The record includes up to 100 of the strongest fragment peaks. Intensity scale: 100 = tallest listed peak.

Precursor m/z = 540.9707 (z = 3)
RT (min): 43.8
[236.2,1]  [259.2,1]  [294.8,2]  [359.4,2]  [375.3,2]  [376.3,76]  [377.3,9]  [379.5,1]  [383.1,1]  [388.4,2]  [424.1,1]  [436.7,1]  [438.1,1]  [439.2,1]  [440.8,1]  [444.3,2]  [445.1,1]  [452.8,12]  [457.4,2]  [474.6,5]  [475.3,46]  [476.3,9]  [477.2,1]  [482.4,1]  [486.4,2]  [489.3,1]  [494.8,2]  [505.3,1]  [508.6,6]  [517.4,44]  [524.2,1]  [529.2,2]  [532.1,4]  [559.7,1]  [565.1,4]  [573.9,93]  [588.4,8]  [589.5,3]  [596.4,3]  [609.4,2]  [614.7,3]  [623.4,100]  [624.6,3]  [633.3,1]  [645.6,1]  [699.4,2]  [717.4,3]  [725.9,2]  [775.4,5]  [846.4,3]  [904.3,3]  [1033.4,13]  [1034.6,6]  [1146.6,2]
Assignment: [TMT6plex]-TSGNWEELVK[TMT6plex], probability 99%
Modified residues: a TMT 6/10/11-plex tag on the N-terminus and a TMT 6/10/11-plex tag on K10
Chemical formula: C67[13C]8H119N15[15N]2O22
Mass error: -1.4 ppm
Source protein: Clathrin heavy chain 1 (CLTC, Q00610)
Location: 1146-1155
Protein's organism: Homo sapiens
Observed mass: 1619.890 Da
Termini: one end was not made by the enzyme
Stretches of unproven order: T1-W5, L8-V9
Explained peaks:
- y1+, 376.3
- y3+, 588.4
- y3++, 294.8
- y4+, 717.4
- y5+, 846.4
- b5+, 775.4
- b6+, 904.3
- b6++, 452.8
- b7+, 1033.4
- b9++, 623.4
- y2+ or b3+, 475.3
- y7++ or b8++, 573.9
- y1+ 13C, 377.3
- b7+ 13C, 1034.6

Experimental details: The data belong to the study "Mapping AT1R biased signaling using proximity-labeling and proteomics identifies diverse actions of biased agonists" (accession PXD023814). The sample was obtained from Homo sapiens. Experimental condition: material: cells (streptavidin-enriched proximity-labeled proteins); genotype: doxycycline-inducible AT1R-APEX overexpression; extract: biotin-streptavidin enrichment; method: TMT multiplexed labeling, Orbitrap. Enzyme: trypsin. Which fragmentation method? CID. Fragment tolerance: 0.5 m/z.